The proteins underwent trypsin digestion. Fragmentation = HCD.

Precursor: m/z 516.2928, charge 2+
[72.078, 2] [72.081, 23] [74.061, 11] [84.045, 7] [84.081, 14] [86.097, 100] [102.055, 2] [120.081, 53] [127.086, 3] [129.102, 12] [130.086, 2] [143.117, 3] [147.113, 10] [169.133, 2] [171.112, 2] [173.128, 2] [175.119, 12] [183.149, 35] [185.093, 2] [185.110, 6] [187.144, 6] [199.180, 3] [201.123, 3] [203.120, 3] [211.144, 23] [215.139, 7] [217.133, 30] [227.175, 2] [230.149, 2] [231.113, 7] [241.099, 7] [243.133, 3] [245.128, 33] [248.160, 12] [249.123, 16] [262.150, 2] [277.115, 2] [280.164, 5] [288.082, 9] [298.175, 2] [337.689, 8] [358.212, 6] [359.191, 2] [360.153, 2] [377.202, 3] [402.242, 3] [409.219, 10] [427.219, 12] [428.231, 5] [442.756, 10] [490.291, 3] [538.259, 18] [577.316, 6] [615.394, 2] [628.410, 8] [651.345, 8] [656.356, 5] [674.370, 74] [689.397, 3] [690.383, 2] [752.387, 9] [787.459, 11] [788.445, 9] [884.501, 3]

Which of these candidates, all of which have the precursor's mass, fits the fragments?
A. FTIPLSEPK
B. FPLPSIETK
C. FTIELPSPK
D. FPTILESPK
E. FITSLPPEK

B
Matching b and y ions: 4 for A, 12 for B, 4 for C, 5 for D and 3 for E.

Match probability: 0.99
Identified fragments:
147.113 → y1
248.160 → y2
377.202 → y3
490.291 → y4
577.316 → y5
674.370 → y6
337.689 → y6++
787.459 → y7
884.501 → y8
442.756 → y8++
245.128 → b2
358.212 → b3
129.102 → y1-H2O
130.086 → y1-NH3
230.149 → y2-H2O
359.191 → y3-H2O
656.356 → y6-H2O
217.133 → a2
173.128 → internal SI-CO
183.149 → internal PL-CO
185.093 → internal PS
201.123 → internal SI
211.144 → internal PL
215.139 → internal IE-CO
243.133 → internal IE
280.164 → internal LPS-H2O
298.175 → internal LPS
427.219 → internal PSIE
74.061 → imm. T
84.045 → imm. E-H2O
84.081 → imm. K-NH3
86.097 → imm. L/I
102.055 → imm. E
120.081 → imm. F